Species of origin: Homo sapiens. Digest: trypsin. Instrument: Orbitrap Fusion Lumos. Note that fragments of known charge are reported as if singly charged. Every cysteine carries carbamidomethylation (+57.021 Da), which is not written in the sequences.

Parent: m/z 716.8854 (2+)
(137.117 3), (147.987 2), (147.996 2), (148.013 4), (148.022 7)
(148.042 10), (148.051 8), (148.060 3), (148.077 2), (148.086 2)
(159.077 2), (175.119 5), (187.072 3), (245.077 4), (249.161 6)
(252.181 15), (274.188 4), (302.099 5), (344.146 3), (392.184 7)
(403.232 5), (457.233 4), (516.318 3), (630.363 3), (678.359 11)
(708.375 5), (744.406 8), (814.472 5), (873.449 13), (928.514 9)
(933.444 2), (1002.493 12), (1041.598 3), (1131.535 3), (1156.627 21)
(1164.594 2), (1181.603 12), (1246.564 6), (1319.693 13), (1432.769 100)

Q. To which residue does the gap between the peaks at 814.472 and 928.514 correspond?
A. The difference is 114.042, which corresponds to asparagine (N), residue mass 114.043.

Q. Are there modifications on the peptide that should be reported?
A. Yes, namely a heavy SILAC label on K6 and a heavy SILAC label on K12.

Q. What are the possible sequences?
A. IYDLNK[Label:13C(6)15N(2)]PEAEPK[Label:13C(6)15N(2)] (confidence 0.99)

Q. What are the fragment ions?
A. 1432.769 is prec; 1156.627 is y10; 252.181 is y2; 1319.693 is y11; 1181.603 is b10; 678.359 is y6; 928.514 is y8; 392.184 is b3; 249.161 is a2; 708.375 is prec-NH3²⁺; 814.472 is y7; 1041.598 is y9; 137.117 is y1-H2O

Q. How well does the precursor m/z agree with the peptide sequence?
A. Computed m/z 716.8863, giving -1.3 ppm error.

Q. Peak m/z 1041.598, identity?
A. m/z 1041.598, ion y9, the last 9 residues (LNKPEAEPK), charge 1+.